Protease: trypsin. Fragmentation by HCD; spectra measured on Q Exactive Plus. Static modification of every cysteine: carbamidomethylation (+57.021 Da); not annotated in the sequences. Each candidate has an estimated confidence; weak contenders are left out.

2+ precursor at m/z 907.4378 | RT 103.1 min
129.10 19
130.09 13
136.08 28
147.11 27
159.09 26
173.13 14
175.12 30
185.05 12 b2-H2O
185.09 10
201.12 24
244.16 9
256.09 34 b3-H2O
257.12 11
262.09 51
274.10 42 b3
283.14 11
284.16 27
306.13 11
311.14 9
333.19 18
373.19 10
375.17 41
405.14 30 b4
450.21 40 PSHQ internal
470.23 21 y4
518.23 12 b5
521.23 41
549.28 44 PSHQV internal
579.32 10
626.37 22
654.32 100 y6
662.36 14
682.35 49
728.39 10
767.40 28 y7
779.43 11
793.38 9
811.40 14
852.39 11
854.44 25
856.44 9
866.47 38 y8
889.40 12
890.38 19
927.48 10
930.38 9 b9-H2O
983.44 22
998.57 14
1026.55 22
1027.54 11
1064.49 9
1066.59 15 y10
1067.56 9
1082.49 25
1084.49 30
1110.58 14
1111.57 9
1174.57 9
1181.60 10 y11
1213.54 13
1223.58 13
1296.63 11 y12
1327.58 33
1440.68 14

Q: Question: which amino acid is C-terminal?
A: It is serine (S).

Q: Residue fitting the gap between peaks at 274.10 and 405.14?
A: For a gap of 131.04, the match is methionine (M), with residue mass 131.04.

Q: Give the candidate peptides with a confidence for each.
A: DSAMIDDTVVIPSHQVS (99%)

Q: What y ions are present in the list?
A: y4, y6, y7, y8, y10, y11 and y12.

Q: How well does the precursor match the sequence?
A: The mass error is +2.6 ppm, as the calculated m/z is 907.4355.

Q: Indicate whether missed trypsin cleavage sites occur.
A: There are none.